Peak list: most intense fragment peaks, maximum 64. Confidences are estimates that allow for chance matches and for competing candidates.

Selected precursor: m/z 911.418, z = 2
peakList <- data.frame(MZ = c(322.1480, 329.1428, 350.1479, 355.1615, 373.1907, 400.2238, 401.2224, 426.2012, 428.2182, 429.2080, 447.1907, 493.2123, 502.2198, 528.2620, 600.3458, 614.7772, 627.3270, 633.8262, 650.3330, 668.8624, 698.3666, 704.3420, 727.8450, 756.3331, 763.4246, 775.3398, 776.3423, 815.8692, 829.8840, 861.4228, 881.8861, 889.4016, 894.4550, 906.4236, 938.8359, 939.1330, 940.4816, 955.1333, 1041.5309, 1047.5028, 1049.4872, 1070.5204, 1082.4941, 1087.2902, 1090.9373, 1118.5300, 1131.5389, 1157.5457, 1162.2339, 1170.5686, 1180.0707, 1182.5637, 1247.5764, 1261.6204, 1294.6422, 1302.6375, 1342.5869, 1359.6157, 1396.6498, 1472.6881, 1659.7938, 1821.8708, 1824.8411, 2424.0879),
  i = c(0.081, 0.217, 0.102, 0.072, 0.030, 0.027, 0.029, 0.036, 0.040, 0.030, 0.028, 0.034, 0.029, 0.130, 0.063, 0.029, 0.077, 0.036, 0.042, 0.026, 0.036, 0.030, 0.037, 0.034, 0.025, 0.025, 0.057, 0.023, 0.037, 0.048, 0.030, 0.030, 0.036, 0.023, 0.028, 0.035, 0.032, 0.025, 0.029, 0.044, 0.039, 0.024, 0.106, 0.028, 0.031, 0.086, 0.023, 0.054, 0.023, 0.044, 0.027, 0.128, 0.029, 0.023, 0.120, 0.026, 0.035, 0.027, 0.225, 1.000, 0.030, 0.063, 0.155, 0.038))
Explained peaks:
  528.2620 y4
  627.3270 y5 +V
  698.3666 y6 +A
  861.4228 y7 +Y
  1047.5028 y9 +GE
  1118.5300 y10 +A
  1247.5764 y11 +E
  1472.6881 y13 +PQ
  829.8840 y14²⁺ +W
  350.1479 b2 +YW
  775.3398 b6
  373.1907 y3-H2O
  727.8450 y13-H2O²⁺
  329.1428 int QEA
  355.1615 int PQE
  426.2012 int PQEA
Sequences that fit: {"YWPQEAGEYAVHVLC(cam)": "near certain"}
Modifications: carbamidomethylation on C15 | Theoretical neutral mass: 1820.8192 Da | Explained intensity: 48% | Precursor neutral mass: 1820.821 Da | Order taken from the database: P3-Q4, G7-E8, H12-C15

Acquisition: The sample derives from Homo sapiens. The study examines how metabolic syndrome relates to restenosis after stenting in peripheral arterial disease, profiling the proteome and lysine 2-hydroxyisobutyrylation (Khib) in human femoral artery tissue. Whole-proteome and Khib-modified peptide analyses were performed on restenotic vessels from patients with and without metabolic syndrome. Tissue ground in liquid nitrogen, lysed in Triton X-100 buffer with protease inhibitors, acetone precipitated, trypsin digested, reduced and alkylated, desalted on Strata X SPE; Khib peptide enrichment for the modification analysis; timsTOF Pro LC-MS/MS. The enzyme used for digestion was trypsin. Mass spectrometer: timsTOF Pro. Charge deconvolution was applied to those fragments whose charge was readable.